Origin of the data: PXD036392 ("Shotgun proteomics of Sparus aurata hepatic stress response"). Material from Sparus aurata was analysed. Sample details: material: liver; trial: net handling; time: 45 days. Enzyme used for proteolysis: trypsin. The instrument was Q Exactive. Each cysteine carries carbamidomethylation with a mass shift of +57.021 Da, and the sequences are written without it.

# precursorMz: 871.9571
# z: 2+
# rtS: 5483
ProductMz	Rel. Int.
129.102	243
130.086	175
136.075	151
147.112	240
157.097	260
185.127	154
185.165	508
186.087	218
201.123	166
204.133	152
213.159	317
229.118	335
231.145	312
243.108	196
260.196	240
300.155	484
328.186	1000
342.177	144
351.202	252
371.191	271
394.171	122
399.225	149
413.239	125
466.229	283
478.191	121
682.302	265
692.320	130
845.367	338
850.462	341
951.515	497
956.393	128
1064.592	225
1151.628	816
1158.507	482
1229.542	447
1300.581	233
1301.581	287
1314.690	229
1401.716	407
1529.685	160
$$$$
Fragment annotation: 147.112 -> y1, 260.196 -> y2, 850.462 -> y7, 951.515 -> y8, 1064.592 -> y9, 1151.628 -> y10, 1314.690 -> y11, 1401.716 -> y12, 157.097 -> b2, 342.177 -> b4, 130.086 -> y1-NH3, 129.102 -> a2, 243.108 -> int(GGQ), 478.191 -> int(GEQY), 136.075 -> imm. Y
Putative peptide: VGGQSYSLTGEQYILK [0.90]
Mods: none
Molecular formula: C78H123N19O26
Monoisotopic mass: 1741.8887 Da
Mass error: +6.3 ppm
Intensity explained: 37%
Backbone bonds with an ion: 9 of 15
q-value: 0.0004
Order taken from the database: V1-G2, G3-Q4, G10-I14